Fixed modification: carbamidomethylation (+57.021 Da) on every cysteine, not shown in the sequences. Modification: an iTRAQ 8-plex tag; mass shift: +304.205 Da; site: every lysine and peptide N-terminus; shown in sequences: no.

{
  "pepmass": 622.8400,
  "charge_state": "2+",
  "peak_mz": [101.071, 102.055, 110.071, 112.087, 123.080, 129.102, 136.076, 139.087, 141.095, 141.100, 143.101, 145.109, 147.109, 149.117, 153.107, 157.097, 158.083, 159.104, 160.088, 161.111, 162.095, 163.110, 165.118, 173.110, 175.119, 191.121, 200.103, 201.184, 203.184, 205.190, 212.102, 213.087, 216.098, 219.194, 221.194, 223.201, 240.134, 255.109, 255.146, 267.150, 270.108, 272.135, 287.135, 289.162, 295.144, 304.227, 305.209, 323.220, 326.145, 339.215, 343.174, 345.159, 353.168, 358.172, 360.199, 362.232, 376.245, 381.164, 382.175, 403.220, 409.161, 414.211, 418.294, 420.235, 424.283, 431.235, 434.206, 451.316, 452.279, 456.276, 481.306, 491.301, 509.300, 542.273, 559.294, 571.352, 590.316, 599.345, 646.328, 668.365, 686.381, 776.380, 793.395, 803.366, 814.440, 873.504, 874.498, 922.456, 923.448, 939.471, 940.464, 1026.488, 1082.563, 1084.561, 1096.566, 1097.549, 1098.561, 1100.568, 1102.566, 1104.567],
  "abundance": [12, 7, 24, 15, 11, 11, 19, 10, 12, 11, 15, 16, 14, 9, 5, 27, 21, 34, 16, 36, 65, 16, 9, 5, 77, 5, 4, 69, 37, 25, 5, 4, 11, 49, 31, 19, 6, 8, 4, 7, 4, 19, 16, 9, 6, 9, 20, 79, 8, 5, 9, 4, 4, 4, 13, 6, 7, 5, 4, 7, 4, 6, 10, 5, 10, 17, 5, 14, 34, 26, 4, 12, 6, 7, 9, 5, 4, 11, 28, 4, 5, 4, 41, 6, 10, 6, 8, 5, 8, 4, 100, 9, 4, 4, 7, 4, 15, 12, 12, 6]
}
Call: FFSQAANR
Probability: 99%
Also possible: n/a
Chemical formula: C49[13C]7H85N16[15N]O15
Mass error: +3.1 ppm
Share of listed intensity explained: 24%
Protein match: PROP1-like PPR domain-containing protein (PHATRDRAFT_44446, B7FU50)
Residues: 185-192
Observed mass: 1243.665 Da
Labelled peaks:
175.119: y1
793.395: y7
452.279: b1
646.328: y6
272.135: y2-NH3
431.235: y4
287.135: int(SQA)
112.087: R-NH3 immonium
360.199: y3
101.071: Q immonium
599.345: b2
424.283: a1
814.440: b4
289.162: y2
343.174: y3-NH3
559.294: y5
542.273: y5-NH3
414.211: y4-NH3
434.206: int(FSQA)
686.381: b3
571.352: a2
668.365: b3-H2O
358.172: int(SQAA)

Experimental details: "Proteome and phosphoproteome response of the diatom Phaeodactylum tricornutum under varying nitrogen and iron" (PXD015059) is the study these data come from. Material from Phaeodactylum tricornutum was analysed. Conditions of this sample: material: cells. Proteins were cut into peptides with trypsin. Which instrument? LTQ Orbitrap Velos.